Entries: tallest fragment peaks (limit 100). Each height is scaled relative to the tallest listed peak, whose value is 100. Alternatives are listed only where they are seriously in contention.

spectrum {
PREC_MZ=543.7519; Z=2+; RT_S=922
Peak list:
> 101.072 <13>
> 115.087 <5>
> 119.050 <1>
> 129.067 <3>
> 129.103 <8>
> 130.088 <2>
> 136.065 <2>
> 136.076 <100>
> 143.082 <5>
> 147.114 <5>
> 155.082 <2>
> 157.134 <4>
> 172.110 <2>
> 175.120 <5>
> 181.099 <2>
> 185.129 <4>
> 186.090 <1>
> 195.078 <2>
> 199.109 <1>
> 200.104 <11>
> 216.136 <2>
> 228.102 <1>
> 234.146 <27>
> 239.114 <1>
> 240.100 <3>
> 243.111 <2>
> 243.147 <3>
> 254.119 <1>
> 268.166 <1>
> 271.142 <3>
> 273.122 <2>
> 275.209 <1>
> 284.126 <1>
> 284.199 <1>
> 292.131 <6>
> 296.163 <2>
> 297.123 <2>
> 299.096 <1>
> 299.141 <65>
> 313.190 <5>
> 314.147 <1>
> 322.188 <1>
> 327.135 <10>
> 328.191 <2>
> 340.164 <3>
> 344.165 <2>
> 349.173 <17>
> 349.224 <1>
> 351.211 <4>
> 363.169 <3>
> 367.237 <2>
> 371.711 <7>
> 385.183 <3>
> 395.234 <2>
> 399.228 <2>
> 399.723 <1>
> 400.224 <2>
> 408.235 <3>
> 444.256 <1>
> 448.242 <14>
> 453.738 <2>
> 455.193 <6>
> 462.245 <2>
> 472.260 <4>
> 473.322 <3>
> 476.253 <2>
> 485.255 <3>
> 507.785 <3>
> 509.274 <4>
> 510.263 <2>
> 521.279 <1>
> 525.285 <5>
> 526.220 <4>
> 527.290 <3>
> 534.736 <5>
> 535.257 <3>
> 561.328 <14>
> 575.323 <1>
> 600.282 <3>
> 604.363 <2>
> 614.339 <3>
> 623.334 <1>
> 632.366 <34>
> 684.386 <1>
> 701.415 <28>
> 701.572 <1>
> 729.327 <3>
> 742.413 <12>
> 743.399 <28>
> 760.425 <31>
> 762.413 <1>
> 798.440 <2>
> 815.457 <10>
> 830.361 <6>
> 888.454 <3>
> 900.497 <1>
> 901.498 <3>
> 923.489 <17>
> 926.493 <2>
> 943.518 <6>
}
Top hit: QQTEDYFR (confidence 99%)
Elemental formula: C47H67N13O17
Calculated mass: 1085.4778 Da
Error: +10.5 ppm
Backbone bonds with an ion: 5 of 7
Protein: CRISPR-associated protein Cas10/Cmr2, subtype III-B (DEACI_0433, A0A8S0XCT3)
Protein positions: 114-121
Taxon: Acididesulfobacillus acetoxydans
Neutral mass: 1085.489 Da
Order not fixed by the main ion series: Q1-T3
Fragment assignments: {"175.120": "y1", "322.188": "y2", "485.255": "y3", "600.282": "y4", "729.327": "y5", "292.131": "y4-NH3²⁺", "239.114": "b2-H2O", "240.100": "b2-NH3", "340.164": "b3-H2O", "101.072": "a1", "136.076": "immonium Y"}

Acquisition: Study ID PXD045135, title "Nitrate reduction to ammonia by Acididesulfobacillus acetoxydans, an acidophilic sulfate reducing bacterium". Species sampled: Acididesulfobacillus acetoxydans. The sample: strain: DSM 29876; material: cells; medium: anoxic basal medium with glycerol and yeast extract; time: mid-exponential phase; treatment: nitrate as electron acceptor (20 mM nitrate). Cleaved with trypsin. Tandem mass spectra were obtained on Orbitrap Exploris 480 by means of HCD fragmentation.